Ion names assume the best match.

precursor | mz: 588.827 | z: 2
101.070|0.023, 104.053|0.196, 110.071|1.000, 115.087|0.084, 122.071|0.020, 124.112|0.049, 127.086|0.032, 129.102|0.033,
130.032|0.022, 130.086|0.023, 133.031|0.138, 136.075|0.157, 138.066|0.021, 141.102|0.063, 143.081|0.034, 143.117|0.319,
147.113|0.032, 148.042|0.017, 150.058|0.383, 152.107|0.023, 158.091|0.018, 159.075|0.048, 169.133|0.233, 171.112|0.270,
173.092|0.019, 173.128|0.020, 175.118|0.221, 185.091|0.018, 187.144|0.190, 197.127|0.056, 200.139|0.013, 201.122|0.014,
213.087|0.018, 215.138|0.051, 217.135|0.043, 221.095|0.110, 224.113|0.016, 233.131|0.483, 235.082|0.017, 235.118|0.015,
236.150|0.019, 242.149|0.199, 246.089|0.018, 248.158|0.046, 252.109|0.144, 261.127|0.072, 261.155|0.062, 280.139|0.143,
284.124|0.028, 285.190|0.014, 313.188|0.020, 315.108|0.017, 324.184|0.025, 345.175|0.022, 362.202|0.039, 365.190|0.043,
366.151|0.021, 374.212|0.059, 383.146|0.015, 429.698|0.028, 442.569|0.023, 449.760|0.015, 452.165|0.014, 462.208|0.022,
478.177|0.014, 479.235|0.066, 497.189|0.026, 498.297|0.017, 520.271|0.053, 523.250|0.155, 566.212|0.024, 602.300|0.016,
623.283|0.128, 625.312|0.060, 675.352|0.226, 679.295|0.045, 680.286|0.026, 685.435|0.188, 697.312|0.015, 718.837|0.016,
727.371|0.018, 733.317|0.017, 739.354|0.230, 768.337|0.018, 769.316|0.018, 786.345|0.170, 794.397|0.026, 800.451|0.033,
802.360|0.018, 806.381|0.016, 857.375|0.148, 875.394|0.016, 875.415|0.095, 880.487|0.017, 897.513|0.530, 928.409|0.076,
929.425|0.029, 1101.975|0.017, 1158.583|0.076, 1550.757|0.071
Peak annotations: 175.118 (y1 +R) | 685.435 (y6) | 800.451 (y7 +D) | 897.513 (y8 +P) | 143.081 (b2 +AA) | 280.139 (b3 +H) | 158.091 (y1-NH3) | 498.297 (y4-NH3) | 880.487 (y8-NH3) | 115.087 (a2) | 284.124 (int(PDA)) | 110.071 (Imm-H)
Peptide matches:
1. AAHPDAVNLLR, 99%
Chemical formula: C51H85N17O15; Calculated mass: 1175.6411 Da; Intensity explained: 28%; Bonds covered: 5 of 10; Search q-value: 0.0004; From protein: Alpha-D-phosphohexomutase alpha/beta/alpha domain-containing protein (HMPREF9195_00290, A0AA87TH41); Measured neutral mass: 1175.639 Da; Stretches of unproven order: A6-L10

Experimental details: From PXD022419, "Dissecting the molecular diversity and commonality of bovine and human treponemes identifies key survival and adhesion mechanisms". Experimental condition: material: cell pellet. enzyme=trypsin. The peptides were measured on Q Exactive.